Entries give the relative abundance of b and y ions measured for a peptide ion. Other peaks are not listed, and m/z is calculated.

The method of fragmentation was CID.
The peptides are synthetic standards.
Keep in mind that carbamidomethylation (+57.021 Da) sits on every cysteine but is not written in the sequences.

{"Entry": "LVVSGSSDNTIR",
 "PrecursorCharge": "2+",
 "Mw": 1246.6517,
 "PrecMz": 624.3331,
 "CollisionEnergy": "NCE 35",
 "productMz": [518.257, 936.438, 1035.506, 849.406, 792.385, 213.160, 705.353, 312.228, 399.260, 503.294, 543.314, 618.321, 456.282, 1073.547, 567.791, 468.723, 745.373, 389.251, 288.203, 960.463, 859.416, 425.207, 630.346, 353.180, 1134.575, 175.119, 396.696],
 "y": [100, 77, 59, 47, 23, 21, 19, 12, 9, 6, 5, 5, 5, 4, 4, 3, 3, 3, 2, 2, 2, 1, 1, 1, 1, 1, 1],
 "assignment": ["y10²⁺", "y9", "y10", "y8", "y7", "b2", "y6", "b3", "b4", "y4", "b6", "y5", "b5", "b11", "y11²⁺", "y9²⁺", "b8", "y3", "y2", "b10", "b9", "y8²⁺", "b7", "y6²⁺", "y11", "y1", "y7²⁺"]}

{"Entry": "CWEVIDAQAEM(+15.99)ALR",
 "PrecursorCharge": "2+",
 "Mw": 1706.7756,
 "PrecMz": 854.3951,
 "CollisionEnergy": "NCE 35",
 "productMz": [1020.478, 1133.562, 575.228, 476.160, 706.355, 905.451, 834.414, 688.312, 1232.630, 1533.671, 635.318, 1002.435, 1361.673, 803.339, 347.117, 506.276, 1073.472, 874.376, 1349.550, 1202.515, 359.240, 1420.587, 288.203, 774.380, 681.340, 567.285, 453.229, 1547.752],
 "y": [100, 77, 41, 38, 37, 33, 32, 30, 29, 29, 22, 18, 18, 16, 16, 14, 14, 11, 9, 9, 8, 8, 3, 2, 1, 1, 1, 1],
 "assignment": ["y9", "y10", "b4", "b3", "y6", "y8", "y7", "b5", "y11", "b13", "y5", "b8", "y12", "b6", "b2", "y4", "b9", "b7", "b11", "b10", "y3", "b12", "y2", "y13²⁺", "y12²⁺", "y10²⁺", "y8²⁺", "y13"]}

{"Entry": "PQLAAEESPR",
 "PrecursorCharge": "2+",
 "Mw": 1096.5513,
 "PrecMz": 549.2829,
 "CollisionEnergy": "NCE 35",
 "productMz": [872.447, 759.363, 226.119, 688.326, 339.203, 617.289, 488.246, 410.240, 359.204, 739.362, 481.277, 610.320, 272.172, 1000.506, 500.757, 826.394, 175.119, 923.447, 436.727, 380.185, 309.148],
 "y": [100, 68, 46, 41, 27, 21, 16, 14, 14, 9, 7, 7, 5, 5, 4, 3, 1, 1, 1, 1, 1],
 "assignment": ["y8", "y7", "b2", "y6", "b3", "y5", "y4", "b4", "y3", "b7", "b5", "b6", "y2", "y9", "y9²⁺", "b8", "y1", "b9", "y8²⁺", "y7²⁺", "y5²⁺"]}

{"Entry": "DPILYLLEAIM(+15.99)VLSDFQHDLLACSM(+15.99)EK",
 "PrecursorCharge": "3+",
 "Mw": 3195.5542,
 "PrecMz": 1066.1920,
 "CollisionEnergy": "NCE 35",
 "productMz": [1379.660, 1185.045, 1241.587, 1298.129, 1120.523, 1028.463, 1028.566, 848.869, 1436.203, 715.403, 828.487, 957.529, 805.353, 1085.005, 905.411, 602.318, 1347.603, 1500.838, 954.945, 741.291, 854.375, 1228.643, 1387.693, 1387.754, 1141.650, 439.255, 670.253, 1288.686, 1115.559, 967.459, 1172.101, 747.839, 326.171, 1219.545, 510.223, 1587.870, 1492.745, 1082.486, 1264.161, 1494.672, 1058.045, 610.276, 1696.731, 1461.210, 484.233, 1609.698, 1344.177, 1809.815, 1978.024, 423.191, 427.691, 1849.966, 335.630, 1702.897, 371.149],
 "y": [100, 88, 75, 60, 54, 50, 50, 44, 41, 26, 22, 21, 19, 17, 15, 14, 14, 13, 11, 11, 10, 10, 10, 10, 9, 8, 8, 8, 5, 5, 5, 5, 4, 4, 4, 4, 4, 4, 3, 3, 2, 2, 1, 1, 1, 1, 1, 1, 1, 1, 1, 1, 1, 1, 1],
 "assignment": ["y23²⁺", "y20²⁺", "y21²⁺", "y22²⁺", "y19²⁺", "y17²⁺", "b9", "y14²⁺", "y24²⁺", "b6", "b7", "b8", "y13²⁺", "y18²⁺", "y15²⁺", "b5", "y11", "b13", "y16²⁺", "y6", "y7", "b21²⁺", "b24²⁺", "b12", "b10", "b4", "y5", "b11", "b19²⁺", "y8", "b20²⁺", "y12²⁺", "b3", "y10", "y4", "b14", "y25²⁺", "y9", "b22²⁺", "y12", "b18²⁺", "y10²⁺", "y14", "b25²⁺", "y8²⁺", "y13", "b23²⁺", "y15", "b17", "y3", "y7²⁺", "b16", "y5²⁺", "b15", "y6²⁺"]}

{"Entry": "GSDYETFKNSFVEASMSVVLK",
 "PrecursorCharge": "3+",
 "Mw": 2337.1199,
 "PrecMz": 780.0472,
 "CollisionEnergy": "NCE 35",
 "productMz": [763.438, 963.518, 752.833, 834.475, 688.312, 676.406, 545.366, 831.868, 1062.586, 1096.514, 458.334, 1097.540, 638.778, 897.388, 1039.972, 1040.027, 940.904, 928.405, 1276.548, 769.916, 990.438, 800.310, 359.265, 260.088, 260.197, 1042.448, 605.331, 843.450, 1375.616, 552.194, 958.495, 705.869, 653.241, 482.263, 648.847, 788.352, 423.151, 1129.480, 1209.655, 565.243, 273.186, 382.223, 1504.659, 1538.825, 1575.696],
 "y": [100, 79, 68, 56, 55, 45, 39, 39, 39, 34, 30, 26, 23, 18, 18, 18, 18, 17, 15, 15, 14, 14, 13, 12, 12, 12, 10, 10, 9, 7, 6, 6, 5, 5, 4, 4, 4, 4, 2, 2, 1, 1, 1, 1, 1],
 "assignment": ["y7", "y9", "b13²⁺", "y8", "b12²⁺", "y6", "y5", "b15²⁺", "y10", "b20²⁺", "y4", "y19²⁺", "b11²⁺", "b16²⁺", "b19²⁺", "y18²⁺", "b17²⁺", "b8", "b11", "y14²⁺", "b18²⁺", "b7", "y3", "b3", "y2", "b9", "y11²⁺", "y15²⁺", "b12", "b5", "y17²⁺", "y13²⁺", "b6", "y9²⁺", "y12²⁺", "b14²⁺", "b4", "b10", "y11", "b10²⁺", "y5²⁺", "y7²⁺", "b13", "y14", "b14"]}

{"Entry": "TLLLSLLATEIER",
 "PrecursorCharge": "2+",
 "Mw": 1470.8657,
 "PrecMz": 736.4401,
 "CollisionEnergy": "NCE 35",
 "productMz": [718.373, 831.457, 1031.573, 944.541, 647.336, 641.423, 629.374, 528.339, 1144.657, 328.223, 754.507, 825.544, 546.288, 441.307, 417.246, 572.832, 926.592, 1257.741, 1168.719, 215.139, 1297.761, 304.162, 1055.635, 685.916, 416.232, 516.290, 1370.825],
 "y": [100, 95, 65, 51, 36, 32, 26, 24, 21, 19, 17, 16, 15, 13, 11, 10, 9, 8, 6, 5, 4, 4, 4, 3, 1, 1, 1],
 "assignment": ["y6", "y7", "y9", "y8", "y5", "b6", "y11²⁺", "b5", "y10", "b3", "b7", "b8", "y4", "b4", "y3", "y10²⁺", "b9", "y11", "b11", "b2", "b12", "y2", "b10", "y12²⁺", "y7²⁺", "y9²⁺", "y12"]}

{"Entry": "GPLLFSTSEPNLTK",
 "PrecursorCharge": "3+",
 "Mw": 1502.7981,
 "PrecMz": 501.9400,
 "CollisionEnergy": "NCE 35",
 "productMz": [572.340, 528.318, 381.250, 562.285, 488.751, 286.674, 701.383, 788.415, 394.711, 445.235, 475.287, 716.398, 932.472, 618.827, 675.369, 268.166, 615.350, 351.195, 723.896, 155.081, 803.430, 361.245, 248.160, 889.463, 147.113, 238.147, 1143.568, 181.126],
 "y": [100, 55, 45, 33, 29, 20, 17, 15, 14, 13, 12, 12, 12, 10, 9, 9, 8, 3, 3, 3, 2, 2, 2, 1, 1, 1, 1, 1],
 "assignment": ["y5", "b5", "b4", "y10²⁺", "y9²⁺", "y5²⁺", "y6", "y7", "y7²⁺", "y8²⁺", "y4", "b7", "b9", "y11²⁺", "y12²⁺", "b3", "b6", "y6²⁺", "y13²⁺", "b2", "b8", "y3", "y2", "y8", "y1", "y4²⁺", "b11", "y3²⁺"]}

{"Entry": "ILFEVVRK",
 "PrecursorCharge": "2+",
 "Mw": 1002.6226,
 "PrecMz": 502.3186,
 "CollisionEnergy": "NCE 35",
 "productMz": [389.235, 777.462, 445.777, 630.393, 227.175, 402.282, 857.524, 374.244, 303.214, 890.546, 602.355, 429.266, 701.423, 147.113, 251.179],
 "y": [100, 100, 40, 32, 25, 14, 11, 8, 5, 5, 3, 2, 1, 1, 1],
 "assignment": ["y6²⁺", "y6", "y7²⁺", "y5", "b2", "y3", "b7", "b3", "y2", "y7", "b5", "b7²⁺", "b6", "y1", "y4²⁺"]}